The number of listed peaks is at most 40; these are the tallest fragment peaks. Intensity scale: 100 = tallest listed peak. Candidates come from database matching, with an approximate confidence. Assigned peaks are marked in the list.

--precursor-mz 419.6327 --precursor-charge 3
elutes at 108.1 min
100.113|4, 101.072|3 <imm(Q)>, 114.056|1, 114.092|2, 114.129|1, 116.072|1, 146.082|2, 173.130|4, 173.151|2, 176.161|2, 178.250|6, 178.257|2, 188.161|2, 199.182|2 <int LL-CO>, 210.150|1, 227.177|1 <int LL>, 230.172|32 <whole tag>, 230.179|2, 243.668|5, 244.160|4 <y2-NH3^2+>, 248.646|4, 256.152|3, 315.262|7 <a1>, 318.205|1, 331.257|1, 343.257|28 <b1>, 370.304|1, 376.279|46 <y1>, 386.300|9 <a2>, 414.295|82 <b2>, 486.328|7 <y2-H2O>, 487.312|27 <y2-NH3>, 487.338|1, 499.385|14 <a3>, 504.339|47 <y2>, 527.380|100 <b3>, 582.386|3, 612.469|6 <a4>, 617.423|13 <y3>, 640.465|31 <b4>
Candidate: (tmt)-LALLLQK(tmt), probability 0.98
Intensity explained: 90%
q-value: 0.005
Protein match: Diguanylate cyclase (Dhaf_3467, B8FQ24)
Protein positions: 183-189
Species: Desulfitobacterium hafniense
Precursor neutral mass: 1255.876 Da
Order taken from the database: none

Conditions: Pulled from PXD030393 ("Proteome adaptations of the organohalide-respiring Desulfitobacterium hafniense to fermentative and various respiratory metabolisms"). Sampled organism(s): Desulfitobacterium hafniense DCB-2. Sample details: strain: DCB-2; material: cells; extract: OFF-Gel peptide fraction; fraction: 12. The enzyme used for digestion was trypsin. Instrument and fragmentation method: Orbitrap Fusion Lumos, HCD.